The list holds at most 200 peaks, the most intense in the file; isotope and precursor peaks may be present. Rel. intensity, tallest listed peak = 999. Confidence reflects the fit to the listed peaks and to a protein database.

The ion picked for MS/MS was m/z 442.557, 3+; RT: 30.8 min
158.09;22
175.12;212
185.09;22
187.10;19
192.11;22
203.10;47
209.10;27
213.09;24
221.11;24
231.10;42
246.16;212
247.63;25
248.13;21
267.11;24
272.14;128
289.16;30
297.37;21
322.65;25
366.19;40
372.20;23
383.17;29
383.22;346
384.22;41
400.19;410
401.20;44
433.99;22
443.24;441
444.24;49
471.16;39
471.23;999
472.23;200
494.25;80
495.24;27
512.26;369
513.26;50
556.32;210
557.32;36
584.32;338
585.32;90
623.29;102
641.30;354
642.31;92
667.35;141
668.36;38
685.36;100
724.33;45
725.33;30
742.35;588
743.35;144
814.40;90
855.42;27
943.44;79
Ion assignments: 471.23 b4 | 742.35 y6 | 443.24 a4 | 400.19 b3 | 512.26 y4 | 641.30 y5 | 383.22 y3 | 584.32 b5 | 246.16 y2 | 175.12 y1 | 556.32 a5 | 472.23 b4 isotope | 743.35 y6 isotope | 667.35 b6-H2O | 272.14 b2 | 623.29 y5-H2O | 685.36 b6 | 642.31 y5 isotope | 814.40 b7 | 585.32 b5 isotope | 494.25 y4-H2O | 943.44 b8 | 513.26 y4 isotope | 444.24 a4 isotope | 203.10 int. TE-CO | 724.33 y6-H2O | 401.20 b3 isotope | 231.10 int. TE | 384.22 y3 isotope | 366.19 y3-NH3 | 668.36 b6-H2O isotope | 557.32 a5 isotope | 725.33 y6-NH3 | 383.17 b3-NH3 | 209.10 int. HA | 855.42 y7 | 495.24 y4-NH3 | 247.63 y4-H2O^2 | 213.09 int. TE-H2O | 267.11 int. EH | 372.20 a3 | 192.11 y3^2 | 158.09 y1-NH3
Call: RDQALTEEHAR
Conf.: 0.99
PTMs: none; Calculated monoisotopic mass: 1324.6484 Da; Intensity explained: 97%; Bonds covered: 9 of 10; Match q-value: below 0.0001; Protein match: Alpha-actinin-1 (ACTN1, P12814); Position in protein: 614-624; Protein's organism: Homo sapiens; Precursor neutral mass: 1324.649 Da; Order not fixed by the main ion series: R1-D2

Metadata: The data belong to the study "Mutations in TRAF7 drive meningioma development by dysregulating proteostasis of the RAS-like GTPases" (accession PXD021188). The material is from Homo sapiens. Experimental condition: material: primary meningeal cells; extract: tryptic digest, total proteome. Proteolytic enzyme: trypsin. Mass spectrometer used: Q Exactive HF.